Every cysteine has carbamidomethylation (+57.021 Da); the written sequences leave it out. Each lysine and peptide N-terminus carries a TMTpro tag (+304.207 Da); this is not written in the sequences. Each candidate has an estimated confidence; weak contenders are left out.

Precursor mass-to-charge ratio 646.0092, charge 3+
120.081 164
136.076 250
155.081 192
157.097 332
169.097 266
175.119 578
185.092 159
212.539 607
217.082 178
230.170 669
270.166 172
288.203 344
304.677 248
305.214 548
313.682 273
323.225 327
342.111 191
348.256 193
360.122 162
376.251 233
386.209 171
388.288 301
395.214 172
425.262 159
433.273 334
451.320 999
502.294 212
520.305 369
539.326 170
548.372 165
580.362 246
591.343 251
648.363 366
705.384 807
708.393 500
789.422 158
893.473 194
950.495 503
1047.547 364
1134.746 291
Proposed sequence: AGSAGGPSPGGGAPWHLR, very high, 99%
PTMs: only the fixed ones | Molecular formula: C79[13C]7H131N25[15N]2O24 | Monoisotopic mass: 1935.0036 Da | Mass error: +1.1 ppm | Matched intensity: 54% | Cleavages seen: 13 of 17 | Protein: Membrane-associated phosphatidylinositol transfer protein 3 (Pitpnm3, M0RDK4) | Taxon: Rattus norvegicus | Precursor neutral mass: 1935.006 Da | Order not fixed by the main ion series: P7-S8, G11-A13, P14-W15
Peak labels:
155.081: internal GP
157.097: internal PS-CO
169.097: internal AP
175.119: y1
185.092: internal PS
288.203: y2
305.214: intact tag
348.256: a1
376.251: b1
425.262: y3
433.273: b2
502.294: b3-H2O
520.305: b3
591.343: b4
648.363: b5
705.384: b6
708.393: y5
893.473: y8
950.495: y9
1047.547: y10

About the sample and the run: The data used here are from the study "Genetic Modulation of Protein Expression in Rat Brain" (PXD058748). Organism: Rattus norvegicus. Sample conditions: material: whole brain. Enzyme used for proteolysis: trypsin. Run on Orbitrap Fusion, fragmented with HCD.